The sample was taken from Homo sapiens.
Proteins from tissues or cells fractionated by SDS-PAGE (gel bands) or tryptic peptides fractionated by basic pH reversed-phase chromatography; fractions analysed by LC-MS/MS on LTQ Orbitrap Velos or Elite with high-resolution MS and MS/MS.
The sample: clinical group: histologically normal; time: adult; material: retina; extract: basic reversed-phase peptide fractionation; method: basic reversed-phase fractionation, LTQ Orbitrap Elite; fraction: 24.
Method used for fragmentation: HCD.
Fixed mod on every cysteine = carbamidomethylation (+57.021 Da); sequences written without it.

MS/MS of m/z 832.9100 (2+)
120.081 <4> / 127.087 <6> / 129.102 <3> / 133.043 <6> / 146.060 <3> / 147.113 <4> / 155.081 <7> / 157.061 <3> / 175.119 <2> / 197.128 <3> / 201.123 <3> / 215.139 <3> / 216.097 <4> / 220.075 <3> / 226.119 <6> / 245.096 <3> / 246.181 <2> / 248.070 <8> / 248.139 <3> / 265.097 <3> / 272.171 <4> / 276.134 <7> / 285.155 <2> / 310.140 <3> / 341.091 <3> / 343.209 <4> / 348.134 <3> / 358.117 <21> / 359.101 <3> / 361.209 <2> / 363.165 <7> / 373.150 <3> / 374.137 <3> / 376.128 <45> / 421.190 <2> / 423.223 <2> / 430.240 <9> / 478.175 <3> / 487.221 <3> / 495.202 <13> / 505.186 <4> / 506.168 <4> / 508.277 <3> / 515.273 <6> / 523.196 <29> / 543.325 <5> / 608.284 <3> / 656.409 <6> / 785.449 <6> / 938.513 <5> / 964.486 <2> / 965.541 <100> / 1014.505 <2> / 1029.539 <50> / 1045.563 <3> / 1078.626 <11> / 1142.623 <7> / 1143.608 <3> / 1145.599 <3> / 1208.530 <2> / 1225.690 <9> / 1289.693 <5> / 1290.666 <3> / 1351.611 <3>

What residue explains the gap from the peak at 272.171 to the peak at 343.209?
The step is 71.038; alanine (A) has residue mass 71.037 and matches it.

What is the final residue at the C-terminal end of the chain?
Arginine, i.e. R.

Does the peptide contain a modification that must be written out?
Yes, the peptide is modified: oxidation on M7.

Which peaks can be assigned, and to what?
175.119	y1 +R
272.171	y2 +P
343.209	y3 +A
430.240	y4 +S
543.325	y5 +I
656.409	y6 +I
785.449	y7 +E
1029.539	y9 +PM[Oxidation]
515.273	y9(2+)
1142.623	y10 +I
1289.693	y11 +F
248.070	b2 +CS
376.128	b3 +Q
523.196	b4 +F
965.541	y9-CH4SO
1078.626	y10-CH4SO
1225.690	y11-CH4SO
358.117	b3-H2O
359.101	b3-NH3
505.186	b4-H2O
506.168	b4-NH3
133.043	a1
220.075	a2
348.134	a3
495.202	a4
201.123	int. IS
216.097	int. SQ
245.096	int. PM[Oxidation]
248.139	int. QF-CO
276.134	int. QF
363.165	int. SQF
374.137	int. PM[Oxidation]E
487.221	int. IPM[Oxidation]E
120.081	Imm-F

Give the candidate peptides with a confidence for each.
CSQFIPM[Oxidation]EIISAPR (99%)

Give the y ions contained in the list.
y1, y2, y3, y4, y5, y6, y7, y9, y10 and y11.

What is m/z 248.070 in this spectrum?
That peak, m/z 248.070, is b2: the first 2 residues (CS), charge 1+.

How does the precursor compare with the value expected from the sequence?
That is an error of -0.5 ppm, since the calculated m/z is 832.9104.